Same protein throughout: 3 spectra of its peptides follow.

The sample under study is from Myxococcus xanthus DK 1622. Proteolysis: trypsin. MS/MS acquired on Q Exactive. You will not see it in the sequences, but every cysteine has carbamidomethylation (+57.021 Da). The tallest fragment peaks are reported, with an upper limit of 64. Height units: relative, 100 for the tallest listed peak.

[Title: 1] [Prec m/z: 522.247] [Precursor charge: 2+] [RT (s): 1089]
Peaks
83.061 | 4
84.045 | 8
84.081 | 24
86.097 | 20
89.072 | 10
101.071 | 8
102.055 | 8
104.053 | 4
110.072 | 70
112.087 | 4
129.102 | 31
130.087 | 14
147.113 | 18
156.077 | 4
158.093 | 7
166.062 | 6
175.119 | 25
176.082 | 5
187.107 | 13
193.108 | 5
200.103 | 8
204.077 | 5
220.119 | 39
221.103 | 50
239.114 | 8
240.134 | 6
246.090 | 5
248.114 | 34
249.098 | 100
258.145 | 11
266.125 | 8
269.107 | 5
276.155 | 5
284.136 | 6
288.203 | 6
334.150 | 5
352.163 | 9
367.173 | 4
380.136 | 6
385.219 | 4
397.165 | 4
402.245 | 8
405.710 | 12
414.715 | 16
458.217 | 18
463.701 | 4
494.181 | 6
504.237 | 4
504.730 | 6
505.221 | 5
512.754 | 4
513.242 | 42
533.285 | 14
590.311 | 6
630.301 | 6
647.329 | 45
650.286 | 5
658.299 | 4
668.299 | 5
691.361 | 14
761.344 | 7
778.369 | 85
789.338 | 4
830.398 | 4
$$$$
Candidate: QHMNMNLR
Confidence: firm
Other candidates: none
Identified fragments:
m/z 175.119: y1
m/z 288.203: y2
m/z 402.245: y3
m/z 533.285: y4
m/z 647.329: y5
m/z 778.369: y6
m/z 458.217: y7++
m/z 266.125: b2
m/z 397.165: b3
m/z 158.093: y1-NH3
m/z 385.219: y3-NH3
m/z 630.301: y5-NH3
m/z 761.344: y6-NH3
m/z 248.114: b2-H2O
m/z 249.098: b2-NH3
m/z 380.136: b3-NH3
m/z 494.181: b4-NH3
m/z 101.071: a1
m/z 513.242: parent-H2O++
m/z 246.090: int MN
m/z 269.107: int HM
m/z 84.045: imm. Q-NH3
m/z 86.097: imm. L/I
m/z 104.053: imm. M
m/z 110.072: imm. H
m/z 112.087: imm. R-NH3

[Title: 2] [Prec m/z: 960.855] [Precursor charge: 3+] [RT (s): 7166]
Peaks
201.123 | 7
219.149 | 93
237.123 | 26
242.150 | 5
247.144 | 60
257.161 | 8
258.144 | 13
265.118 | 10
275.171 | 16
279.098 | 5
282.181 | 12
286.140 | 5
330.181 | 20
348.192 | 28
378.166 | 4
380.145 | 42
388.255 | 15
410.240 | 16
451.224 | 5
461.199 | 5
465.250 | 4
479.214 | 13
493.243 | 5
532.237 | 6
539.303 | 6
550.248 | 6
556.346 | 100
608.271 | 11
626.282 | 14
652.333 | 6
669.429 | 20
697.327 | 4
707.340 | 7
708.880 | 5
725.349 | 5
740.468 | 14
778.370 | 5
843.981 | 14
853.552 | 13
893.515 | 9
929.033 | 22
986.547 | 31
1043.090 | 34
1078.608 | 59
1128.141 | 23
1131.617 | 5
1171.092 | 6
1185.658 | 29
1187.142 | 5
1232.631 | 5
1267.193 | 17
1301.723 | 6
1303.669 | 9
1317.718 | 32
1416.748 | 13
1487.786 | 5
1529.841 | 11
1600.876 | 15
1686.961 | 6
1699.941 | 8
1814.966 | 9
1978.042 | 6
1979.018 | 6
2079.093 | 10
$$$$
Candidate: FVTYDVALDAVSAAYRDAVLALPALQK
Confidence: firm
Other candidates: none
Identified fragments:
m/z 275.171: y2
m/z 388.255: y3
m/z 556.346: y5
m/z 669.429: y6
m/z 740.468: y7
m/z 853.552: y8
m/z 1686.961: y16
m/z 843.981: y16++
m/z 893.515: y17++
m/z 929.033: y18++
m/z 986.547: y19++
m/z 1043.090: y20++
m/z 1078.608: y21++
m/z 1128.141: y22++
m/z 1185.658: y23++
m/z 1267.193: y24++
m/z 1317.718: y25++
m/z 247.144: b2
m/z 348.192: b3
m/z 626.282: b5
m/z 725.349: b6
m/z 257.161: y2-H2O
m/z 258.144: y2-NH3
m/z 330.181: b3-H2O
m/z 493.243: b4-H2O
m/z 608.271: b5-H2O
m/z 707.340: b6-H2O
m/z 778.370: b7-H2O
m/z 219.149: a2
m/z 201.123: int VT
m/z 237.123: int TY-CO
m/z 242.150: int LQ
m/z 265.118: int TY
m/z 279.098: int YD
m/z 282.181: int ALP
m/z 286.140: int DVA
m/z 378.166: int YDV
m/z 380.145: int TYD
m/z 410.240: int PALQ
m/z 479.214: int VTYD

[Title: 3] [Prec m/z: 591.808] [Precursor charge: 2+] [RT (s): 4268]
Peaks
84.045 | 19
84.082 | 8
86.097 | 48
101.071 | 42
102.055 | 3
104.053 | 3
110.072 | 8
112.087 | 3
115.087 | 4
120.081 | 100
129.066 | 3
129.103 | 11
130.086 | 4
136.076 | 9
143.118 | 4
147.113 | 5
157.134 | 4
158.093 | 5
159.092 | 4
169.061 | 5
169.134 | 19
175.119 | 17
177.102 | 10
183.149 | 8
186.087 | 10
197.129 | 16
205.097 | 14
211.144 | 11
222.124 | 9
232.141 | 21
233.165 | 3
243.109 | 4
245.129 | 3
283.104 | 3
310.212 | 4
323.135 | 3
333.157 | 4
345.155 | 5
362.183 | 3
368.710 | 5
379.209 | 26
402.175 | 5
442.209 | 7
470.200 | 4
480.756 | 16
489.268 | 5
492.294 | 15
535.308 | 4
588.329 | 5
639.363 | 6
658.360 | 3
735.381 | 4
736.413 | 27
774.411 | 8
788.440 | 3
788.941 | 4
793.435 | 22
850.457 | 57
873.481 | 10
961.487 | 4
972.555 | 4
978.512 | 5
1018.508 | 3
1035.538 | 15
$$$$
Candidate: FGQGGPFLFGR
Confidence: firm
Other candidates: none
Identified fragments:
m/z 175.119: y1
m/z 232.141: y2
m/z 379.209: y3
m/z 492.294: y4
m/z 639.363: y5
m/z 736.413: y6
m/z 368.710: y6++
m/z 793.435: y7
m/z 850.457: y8
m/z 978.512: y9
m/z 1035.538: y10
m/z 205.097: b2
m/z 333.157: b3
m/z 158.093: y1-NH3
m/z 362.183: y3-NH3
m/z 961.487: y9-NH3
m/z 1018.508: y10-NH3
m/z 177.102: a2
m/z 186.087: int GQ
m/z 243.109: int GQG
m/z 245.129: int PF
m/z 84.045: imm. Q-NH3
m/z 86.097: imm. L/I
m/z 101.071: imm. Q
m/z 112.087: imm. R-NH3
m/z 120.081: imm. F
Probably mixed in: LPVVWVGVGEK [z=2] - y1 147.113, b2 211.144, b3 310.212, y5 489.268, y7 774.411, y8 873.481, y9 972.555

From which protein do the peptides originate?
Glutathione S-transferase domain protein (MXAN_0874, Q1DDY8).

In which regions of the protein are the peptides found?
QHMNMNLR (112-119), FGQGGPFLFGR (149-159), FVTYDVALDAVSAAYRDAVLALPALQK (174-200).

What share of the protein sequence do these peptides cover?
Covered: 46 of 215 residues = 21%.